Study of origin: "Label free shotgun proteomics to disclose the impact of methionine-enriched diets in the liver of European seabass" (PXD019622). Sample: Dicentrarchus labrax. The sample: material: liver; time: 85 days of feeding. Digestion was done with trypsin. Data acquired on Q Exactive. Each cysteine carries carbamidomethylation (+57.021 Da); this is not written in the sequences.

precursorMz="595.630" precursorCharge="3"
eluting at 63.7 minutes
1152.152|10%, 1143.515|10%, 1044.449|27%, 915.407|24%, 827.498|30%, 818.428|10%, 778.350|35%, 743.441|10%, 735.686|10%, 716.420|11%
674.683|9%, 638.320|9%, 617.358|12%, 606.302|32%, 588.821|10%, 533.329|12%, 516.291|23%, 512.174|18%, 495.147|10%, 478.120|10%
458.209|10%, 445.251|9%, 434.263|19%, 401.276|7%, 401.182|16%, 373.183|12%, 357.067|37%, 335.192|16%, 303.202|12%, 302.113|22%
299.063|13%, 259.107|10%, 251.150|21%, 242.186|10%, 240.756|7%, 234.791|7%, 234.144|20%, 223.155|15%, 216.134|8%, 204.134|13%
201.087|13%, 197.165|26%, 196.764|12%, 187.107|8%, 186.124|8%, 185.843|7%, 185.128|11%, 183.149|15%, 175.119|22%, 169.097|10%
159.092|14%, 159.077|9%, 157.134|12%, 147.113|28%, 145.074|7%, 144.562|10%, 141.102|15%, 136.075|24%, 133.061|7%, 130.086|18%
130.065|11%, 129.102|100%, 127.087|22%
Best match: KIWDVVEHGDIGCTR (prob. 99%)
PTMs: only the fixed ones
Calculated mass: 1783.8676 Da
Matched intensity: 19%
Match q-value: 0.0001
Measured neutral mass: 1783.868 Da
Order not fixed by the main ion series: K1-I2, W3-V5, G9-D10, I11-T14
Annotated peaks: imm(W) (159.092); y1 (175.119); b2 (242.186); y8^2+ (458.209); y5 (606.302); b11-17^2+ (638.320); y7 (778.350); y8 (915.407); y9 (1044.449); y10 (1143.515)